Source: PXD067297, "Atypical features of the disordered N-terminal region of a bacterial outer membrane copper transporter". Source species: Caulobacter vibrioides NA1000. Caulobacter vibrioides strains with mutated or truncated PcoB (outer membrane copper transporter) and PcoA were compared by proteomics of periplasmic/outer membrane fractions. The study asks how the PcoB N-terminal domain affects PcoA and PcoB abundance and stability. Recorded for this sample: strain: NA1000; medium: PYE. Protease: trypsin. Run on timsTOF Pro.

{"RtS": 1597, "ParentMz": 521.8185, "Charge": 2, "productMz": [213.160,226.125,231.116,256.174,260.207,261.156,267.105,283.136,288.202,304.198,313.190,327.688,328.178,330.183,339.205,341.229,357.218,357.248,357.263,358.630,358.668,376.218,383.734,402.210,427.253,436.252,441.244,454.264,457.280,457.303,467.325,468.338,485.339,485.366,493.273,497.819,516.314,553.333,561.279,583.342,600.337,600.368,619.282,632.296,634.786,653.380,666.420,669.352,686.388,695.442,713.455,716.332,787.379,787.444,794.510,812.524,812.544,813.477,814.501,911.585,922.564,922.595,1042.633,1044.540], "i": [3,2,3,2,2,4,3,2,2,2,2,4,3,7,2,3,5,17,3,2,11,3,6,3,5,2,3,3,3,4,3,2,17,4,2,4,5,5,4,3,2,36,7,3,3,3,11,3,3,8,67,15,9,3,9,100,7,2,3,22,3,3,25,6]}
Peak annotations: 357.248 y3; 485.339 y4; 600.368 y5; 713.455 y6; 812.524 y7; 911.585 y8; 231.116 b2; 330.183 b3; 686.388 b6; 583.342 y5-NH3; 695.442 y6-H2O; 794.510 y7-H2O; 669.352 b6-NH3; 1042.633 parent; 213.160 VL internal; 427.253 VVLD internal; 454.264 LDKP internal
Best match: MVVLDKPIK
Match confidence: 99%
Modifications: none | Chemical formula: C48H87N11O12S | Mass error: -3.1 ppm | Explained intensity: 64% | Backbone bonds with an ion: 6 of 8 | Protein match: Large ribosomal subunit protein bL9 (rplI, B8GVN4) | Species: Caulobacter vibrioides | Measured neutral mass: 1041.622 Da | Cleavage: one end was not made by the enzyme | Order not fixed by the main ion series: P7-K9